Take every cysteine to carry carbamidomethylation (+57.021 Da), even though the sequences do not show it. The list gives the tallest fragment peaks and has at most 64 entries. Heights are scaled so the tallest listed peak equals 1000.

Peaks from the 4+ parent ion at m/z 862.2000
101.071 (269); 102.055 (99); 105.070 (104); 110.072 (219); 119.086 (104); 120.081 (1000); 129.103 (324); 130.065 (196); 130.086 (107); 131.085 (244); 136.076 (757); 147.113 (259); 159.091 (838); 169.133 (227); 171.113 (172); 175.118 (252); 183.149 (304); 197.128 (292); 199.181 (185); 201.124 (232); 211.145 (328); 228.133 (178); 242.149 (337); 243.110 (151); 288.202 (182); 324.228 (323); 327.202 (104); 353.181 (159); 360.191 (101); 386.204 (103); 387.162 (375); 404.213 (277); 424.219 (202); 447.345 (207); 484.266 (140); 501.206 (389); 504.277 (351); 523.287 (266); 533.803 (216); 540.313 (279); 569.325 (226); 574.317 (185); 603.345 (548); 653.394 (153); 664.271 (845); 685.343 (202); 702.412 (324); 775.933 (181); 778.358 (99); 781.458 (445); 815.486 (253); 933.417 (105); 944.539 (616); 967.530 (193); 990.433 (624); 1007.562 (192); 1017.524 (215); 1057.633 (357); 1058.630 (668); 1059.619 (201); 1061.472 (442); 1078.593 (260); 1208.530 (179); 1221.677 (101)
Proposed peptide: QLQAVLQWVAASELNVPILYFAGDDEGIQEK picked at isotope +1 (0.90)
Mods: none
Chemical formula: C157H242N38O49
Explained intensity: 45%
Backbone bonds with an ion: 12 of 30
Order not shown by the fragments: Q1-L2, Q3-V5, V9-Y20, D24-E26, G27-I28, Q29-E30
Fragment annotation:
y1	147.113
y3	404.213
y5	574.317
y8	933.417
y9	990.433
y10	1061.472
y11	1208.530
b2	242.149
b5	540.313
b6	653.394
b7	781.458
b8	967.530
y1-H2O	129.103
y1-NH3	130.086
y3-H2O	386.204
y6-H2O	685.343
b3-NH3	353.181
b4-NH3	424.219
b5-NH3	523.287
a1	101.071
internal PIL	324.228
internal LNV	327.202
immonium E	102.055
immonium F	120.081
immonium Y	136.076
immonium W	159.091

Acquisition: Derived from Homo sapiens. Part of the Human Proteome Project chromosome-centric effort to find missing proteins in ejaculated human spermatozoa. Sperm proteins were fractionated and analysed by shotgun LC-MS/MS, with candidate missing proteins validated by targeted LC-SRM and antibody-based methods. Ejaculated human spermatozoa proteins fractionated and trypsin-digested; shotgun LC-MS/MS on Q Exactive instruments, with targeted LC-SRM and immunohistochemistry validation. The sample: material: ejaculated spermatozoa. Digestion was done with trypsin. Fragmentation by HCD.